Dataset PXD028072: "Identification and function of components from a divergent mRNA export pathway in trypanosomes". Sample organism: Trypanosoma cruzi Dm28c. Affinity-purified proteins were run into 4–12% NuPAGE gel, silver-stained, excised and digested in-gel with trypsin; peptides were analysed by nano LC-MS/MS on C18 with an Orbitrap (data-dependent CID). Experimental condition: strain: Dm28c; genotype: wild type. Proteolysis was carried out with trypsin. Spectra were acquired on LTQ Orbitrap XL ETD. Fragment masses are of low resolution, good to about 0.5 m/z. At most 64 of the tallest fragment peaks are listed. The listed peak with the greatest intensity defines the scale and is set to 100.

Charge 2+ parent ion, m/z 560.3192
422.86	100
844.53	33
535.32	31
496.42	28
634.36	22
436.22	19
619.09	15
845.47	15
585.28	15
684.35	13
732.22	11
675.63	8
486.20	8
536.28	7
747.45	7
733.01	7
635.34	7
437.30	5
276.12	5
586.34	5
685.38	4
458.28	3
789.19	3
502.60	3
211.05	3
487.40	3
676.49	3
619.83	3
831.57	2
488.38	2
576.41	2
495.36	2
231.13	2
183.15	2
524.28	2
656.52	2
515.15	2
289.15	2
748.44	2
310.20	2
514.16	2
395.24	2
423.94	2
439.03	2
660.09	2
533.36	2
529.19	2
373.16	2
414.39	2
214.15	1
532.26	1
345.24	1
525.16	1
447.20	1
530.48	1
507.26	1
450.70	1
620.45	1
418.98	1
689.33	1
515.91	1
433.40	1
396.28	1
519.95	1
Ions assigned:
422.86,y7++
844.53,y7
535.32,y4
496.42,y8++
634.36,y5
436.22,y3
845.47,y7 M+1
585.28,b6
684.35,b7
486.20,b5
536.28,y4 M+1
747.45,y6
635.34,y5 M+1
437.30,y3 M+1
276.12,b3
586.34,b6 M+1
685.38,b7 M+1
458.28,a5
487.40,b5 M+1
831.57,b8
289.15,y2
748.44,y6 M+1
Rank 1: AGFPLVVFNR (firm)
Formula: C54H82N14O12
Matched intensity: 75%
Bond coverage: 7 of 9
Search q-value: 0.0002
Species: Trypanosoma cruzi
Precursor neutral mass: 1118.624 Da
Order not shown by the fragments: A1-G2, N9-R10